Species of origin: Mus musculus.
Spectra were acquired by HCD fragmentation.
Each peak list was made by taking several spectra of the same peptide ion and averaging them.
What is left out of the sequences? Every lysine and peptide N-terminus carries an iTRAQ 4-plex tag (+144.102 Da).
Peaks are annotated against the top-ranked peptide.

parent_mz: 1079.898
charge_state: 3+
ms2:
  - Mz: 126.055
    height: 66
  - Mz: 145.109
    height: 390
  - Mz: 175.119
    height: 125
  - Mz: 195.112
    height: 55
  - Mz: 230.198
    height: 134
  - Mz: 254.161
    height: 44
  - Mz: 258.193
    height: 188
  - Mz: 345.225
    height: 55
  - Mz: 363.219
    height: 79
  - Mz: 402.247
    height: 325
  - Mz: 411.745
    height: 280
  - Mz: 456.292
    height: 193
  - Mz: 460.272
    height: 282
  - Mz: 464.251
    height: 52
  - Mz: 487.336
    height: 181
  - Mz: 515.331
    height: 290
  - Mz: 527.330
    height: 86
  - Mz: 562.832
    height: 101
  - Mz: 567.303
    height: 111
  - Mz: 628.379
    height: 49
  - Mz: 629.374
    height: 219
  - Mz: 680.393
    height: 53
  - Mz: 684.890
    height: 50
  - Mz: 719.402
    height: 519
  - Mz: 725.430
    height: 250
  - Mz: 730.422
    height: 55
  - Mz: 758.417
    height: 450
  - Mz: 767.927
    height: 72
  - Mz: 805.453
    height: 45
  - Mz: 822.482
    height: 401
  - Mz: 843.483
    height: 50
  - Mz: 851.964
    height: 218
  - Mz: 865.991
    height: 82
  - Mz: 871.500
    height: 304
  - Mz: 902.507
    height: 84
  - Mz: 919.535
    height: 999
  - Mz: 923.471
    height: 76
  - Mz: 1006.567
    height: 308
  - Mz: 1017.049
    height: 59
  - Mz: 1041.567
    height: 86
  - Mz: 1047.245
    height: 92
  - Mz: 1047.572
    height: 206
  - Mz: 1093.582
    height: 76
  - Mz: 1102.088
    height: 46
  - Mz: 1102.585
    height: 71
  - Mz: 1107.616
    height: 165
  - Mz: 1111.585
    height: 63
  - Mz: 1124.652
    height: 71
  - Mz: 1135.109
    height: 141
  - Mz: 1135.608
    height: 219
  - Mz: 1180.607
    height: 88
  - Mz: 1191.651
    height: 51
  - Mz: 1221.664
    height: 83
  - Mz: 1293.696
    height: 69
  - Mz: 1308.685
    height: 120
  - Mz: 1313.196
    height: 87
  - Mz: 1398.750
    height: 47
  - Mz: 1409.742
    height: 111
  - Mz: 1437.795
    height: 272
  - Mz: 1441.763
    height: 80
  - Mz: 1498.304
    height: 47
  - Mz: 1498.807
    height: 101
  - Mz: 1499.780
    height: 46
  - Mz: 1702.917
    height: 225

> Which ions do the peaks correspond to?
intact tag = 145.109, y1 = 175.119, PP internal = 195.112, a1 = 230.198, PR internal = 254.161, b1 = 258.193, b2 = 345.225, y7++ = 363.219, b3 = 402.247, y8++ = 411.745, y4 = 456.292, y9++ = 460.272, PPPTA internal = 464.251, a4 = 487.336, b4 = 515.331, y5 = 527.330, b9++ = 562.832, y6 = 628.379, b5 = 629.374, b11++ = 684.890, b12-H3PO4++ = 719.402, y7 = 725.430, a6 = 730.422, b6 = 758.417, b13-H3PO4++ = 767.927, y8-NH3 = 805.453, y8 = 822.482, y17++ = 851.964, b15-H3PO4++ = 865.991, b7 = 871.500, y9-NH3 = 902.507, y9 = 919.535, y10 = 1006.567, b18-H3PO4++ = 1017.049, prec-H3PO4+++ = 1047.245, prec-H3PO4+++ M+1 = 1047.572, y11 = 1107.616, b9 = 1124.652, y22-H3PO4++ = 1135.109, y22-H3PO4++ M+1 = 1135.608, y23-H3PO4++ = 1191.651, y13 = 1308.685, y25-H3PO4++ = 1313.196, y14 = 1409.742, b12-H3PO4 = 1437.795, y28-H3PO4++ = 1441.763, y17 = 1702.917

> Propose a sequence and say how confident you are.
LSGINEIPRPFS(ph)PPVTSNTSPPPTAPLAR, probability 99%